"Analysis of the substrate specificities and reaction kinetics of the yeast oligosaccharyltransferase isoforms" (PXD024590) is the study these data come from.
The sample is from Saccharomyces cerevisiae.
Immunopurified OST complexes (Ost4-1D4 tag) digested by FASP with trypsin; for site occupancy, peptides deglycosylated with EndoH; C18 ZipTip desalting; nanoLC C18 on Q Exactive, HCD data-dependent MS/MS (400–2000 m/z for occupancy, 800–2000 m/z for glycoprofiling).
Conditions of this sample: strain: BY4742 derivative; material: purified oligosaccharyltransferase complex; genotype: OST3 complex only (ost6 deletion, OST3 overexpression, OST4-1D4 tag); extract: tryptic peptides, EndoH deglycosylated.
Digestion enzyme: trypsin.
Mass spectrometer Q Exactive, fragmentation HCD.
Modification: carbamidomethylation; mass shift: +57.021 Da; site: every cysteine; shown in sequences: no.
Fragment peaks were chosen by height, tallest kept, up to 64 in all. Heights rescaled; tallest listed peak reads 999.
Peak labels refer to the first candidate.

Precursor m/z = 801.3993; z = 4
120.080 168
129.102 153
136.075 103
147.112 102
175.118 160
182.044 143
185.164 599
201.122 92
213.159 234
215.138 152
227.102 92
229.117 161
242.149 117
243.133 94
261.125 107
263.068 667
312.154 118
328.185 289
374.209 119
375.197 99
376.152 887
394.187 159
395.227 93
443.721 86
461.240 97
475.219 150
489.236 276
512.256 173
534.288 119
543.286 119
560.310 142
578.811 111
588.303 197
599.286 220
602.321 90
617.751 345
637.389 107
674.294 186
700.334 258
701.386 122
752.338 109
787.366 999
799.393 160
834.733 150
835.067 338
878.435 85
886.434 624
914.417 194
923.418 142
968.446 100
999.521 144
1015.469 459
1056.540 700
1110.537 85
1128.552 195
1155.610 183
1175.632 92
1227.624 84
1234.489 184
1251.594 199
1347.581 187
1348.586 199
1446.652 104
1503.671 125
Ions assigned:
ion	m/z
y1	175.118
y3	375.197
y4	512.256
y5	599.286
y6	700.334
y7	787.366
y7++	394.187
y8	886.434
y8++	443.721
y9	999.521
y10	1056.540
y11	1155.610
y23++	1251.594
y23+++	834.733
b2	213.159
b3	328.185
b4	475.219
b5	588.303
b6	701.386
b6-CH4SO	637.389
b18-H2O++	1015.469
a2	185.164
a5	560.310
int. LD-CO	201.122
int. PE	227.102
int. LD	229.117
int. M(+15.99)L	261.125
int. DM(+15.99)	263.068
int. M(+15.99)LL	374.209
int. LDM(+15.99)	376.152
int. LDM(+15.99)L	489.236
imm(F)	120.080
imm(Y)	136.075
y23+++ isotope	835.067
Suggested sequence: VLDM(+15.99)LLPEGATDHYFTDLVGLVSTSHAER [secure]
Modified residues: oxidation on M4 | Theoretical neutral mass: 3201.5652 Da | Precursor error: +0.9 ppm | Intensity explained: 70% | Bond coverage: 15 of 28 | Species: Saccharomyces cerevisiae | Observed mass: 3201.568 Da | Cleavage: one end was not made by the enzyme | Stretches of unproven order: V1-L2, P7-L18, A27-E28